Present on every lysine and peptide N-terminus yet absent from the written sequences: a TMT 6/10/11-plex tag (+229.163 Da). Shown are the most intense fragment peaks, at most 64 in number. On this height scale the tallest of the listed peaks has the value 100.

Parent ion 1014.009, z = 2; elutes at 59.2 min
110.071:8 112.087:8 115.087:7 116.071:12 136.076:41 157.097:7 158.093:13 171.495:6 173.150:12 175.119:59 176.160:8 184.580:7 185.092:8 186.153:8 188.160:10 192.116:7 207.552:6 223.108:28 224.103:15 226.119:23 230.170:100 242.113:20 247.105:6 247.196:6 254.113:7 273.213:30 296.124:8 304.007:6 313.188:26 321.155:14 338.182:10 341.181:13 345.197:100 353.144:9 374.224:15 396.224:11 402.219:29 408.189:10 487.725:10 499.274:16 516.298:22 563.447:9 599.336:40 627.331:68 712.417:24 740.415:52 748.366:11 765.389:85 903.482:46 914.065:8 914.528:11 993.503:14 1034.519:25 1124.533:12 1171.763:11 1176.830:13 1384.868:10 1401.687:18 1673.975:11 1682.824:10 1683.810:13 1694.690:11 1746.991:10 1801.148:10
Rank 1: DGPQLYMVEPSGVSYR, confident
Modifications: only the fixed ones
Calculated monoisotopic mass: 2026.0033 Da
Cleavages seen: 10 of 15
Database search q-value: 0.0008
Organism: Pisum sativum
Observed mass: 2026.003 Da
Fragment annotation:
110.071:8(?) 112.087:8(imm(R-NH3)) 115.087:7(?) 116.071:12(?) 136.076:41(imm(Y)) 157.097:7(internal GV) 158.093:13(y1-NH3) 171.495:6(?) 173.150:12(?) 175.119:59(y1) 176.160:8(?) 184.580:7(?) 185.092:8(internal PS) 186.153:8(?) 188.160:10(?) 192.116:7(?) 207.552:6(?) 223.108:28(?) 224.103:15(internal PSG-H2O) 226.119:23(internal PQ) 230.170:100(cleaved tag) 242.113:20(internal PSG) 247.105:6(?) 247.196:6(?) 254.113:7(?) 273.213:30(?) 296.124:8(?) 304.007:6(?) 313.188:26(?) 321.155:14(y2-NH3) 338.182:10(y2) 341.181:13(internal PSGV) 345.197:100(b1) 353.144:9(?) 374.224:15(a2) 396.224:11(internal GPQL) 402.219:29(b2) 408.189:10(y3-NH3) 487.725:10(?) 499.274:16(b3) 516.298:22(?) 563.447:9(?) 599.336:40(a4) 627.331:68(b4) 712.417:24(a5) 740.415:52(b5) 748.366:11(y7-NH3) 765.389:85(y7) 903.482:46(b6) 914.065:8(?) 914.528:11(?) 993.503:14(y9) 1034.519:25(b7) 1124.533:12(y10) 1171.763:11(?) 1176.830:13(?) 1384.868:10(?) 1401.687:18(?) 1673.975:11(?) 1682.824:10(y15) 1683.810:13(?) 1694.690:11(?) 1746.991:10(?) 1801.148:10(?)

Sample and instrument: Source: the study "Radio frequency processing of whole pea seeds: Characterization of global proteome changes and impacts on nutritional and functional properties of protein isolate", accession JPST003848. In terms of species, the sample is from Lathyrus oleraceus subsp. oleraceus. Experimental condition: material: seed protein isolate. Cleaved with trypsin. Measured on Q Exactive (HCD).